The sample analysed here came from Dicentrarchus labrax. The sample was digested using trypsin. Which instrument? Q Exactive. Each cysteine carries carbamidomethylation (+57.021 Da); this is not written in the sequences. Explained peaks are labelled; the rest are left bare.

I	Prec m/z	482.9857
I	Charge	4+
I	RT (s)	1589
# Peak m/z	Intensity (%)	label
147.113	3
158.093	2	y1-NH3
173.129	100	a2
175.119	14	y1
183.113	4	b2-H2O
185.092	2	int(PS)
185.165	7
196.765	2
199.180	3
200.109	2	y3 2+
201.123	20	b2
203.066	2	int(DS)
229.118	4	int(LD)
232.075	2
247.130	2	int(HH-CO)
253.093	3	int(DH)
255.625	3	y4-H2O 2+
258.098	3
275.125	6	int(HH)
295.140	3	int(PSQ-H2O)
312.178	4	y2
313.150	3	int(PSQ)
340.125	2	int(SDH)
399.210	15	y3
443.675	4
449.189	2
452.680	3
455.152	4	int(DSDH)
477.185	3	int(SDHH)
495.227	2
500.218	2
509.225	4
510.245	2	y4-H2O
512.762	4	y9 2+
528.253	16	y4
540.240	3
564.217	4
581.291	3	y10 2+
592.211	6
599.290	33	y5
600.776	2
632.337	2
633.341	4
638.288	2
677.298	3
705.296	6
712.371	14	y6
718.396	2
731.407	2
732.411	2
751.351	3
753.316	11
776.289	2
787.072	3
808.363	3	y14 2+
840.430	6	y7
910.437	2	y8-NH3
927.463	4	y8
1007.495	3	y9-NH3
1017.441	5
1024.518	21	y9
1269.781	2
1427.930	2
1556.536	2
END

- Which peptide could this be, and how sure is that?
  * SLLDSDHHPSQIAESHR	0.99